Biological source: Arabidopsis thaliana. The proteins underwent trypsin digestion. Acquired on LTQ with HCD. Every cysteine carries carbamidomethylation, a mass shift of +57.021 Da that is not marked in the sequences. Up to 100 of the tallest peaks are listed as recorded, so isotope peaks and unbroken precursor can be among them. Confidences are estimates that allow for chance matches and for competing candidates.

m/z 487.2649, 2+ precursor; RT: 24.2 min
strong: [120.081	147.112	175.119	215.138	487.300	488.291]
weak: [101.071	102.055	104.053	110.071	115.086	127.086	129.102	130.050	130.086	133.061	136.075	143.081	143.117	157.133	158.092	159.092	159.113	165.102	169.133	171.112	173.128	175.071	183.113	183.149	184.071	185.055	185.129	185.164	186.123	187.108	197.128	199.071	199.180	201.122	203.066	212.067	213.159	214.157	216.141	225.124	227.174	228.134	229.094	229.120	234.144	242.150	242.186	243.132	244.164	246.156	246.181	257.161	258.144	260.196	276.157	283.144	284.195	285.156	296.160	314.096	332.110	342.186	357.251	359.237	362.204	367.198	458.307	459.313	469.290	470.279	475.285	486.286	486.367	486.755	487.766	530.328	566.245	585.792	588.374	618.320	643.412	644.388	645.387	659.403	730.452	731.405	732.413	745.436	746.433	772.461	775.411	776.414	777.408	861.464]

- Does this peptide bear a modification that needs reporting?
  No modifications to list.

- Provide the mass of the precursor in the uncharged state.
  (m/z − 1.00728) × 2 = 972.515 Da.

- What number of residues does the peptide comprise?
  The peptide has 8 residues.

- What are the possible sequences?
  NNTWVIAR, near certain, 99%

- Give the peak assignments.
  175.119 -> y1 | 246.156 -> y2 | 359.237 -> y3 | 458.307 -> y4 | 644.388 -> y5 | 745.436 -> y6 | 229.094 -> b2 | 158.092 -> y1-NH3 | 212.067 -> b2-NH3 | 159.092 -> imm. W | 459.313 -> y4 13C | 645.387 -> y5 13C | 746.433 -> y6 13C

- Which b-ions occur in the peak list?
  b2.

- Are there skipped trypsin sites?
  Zero.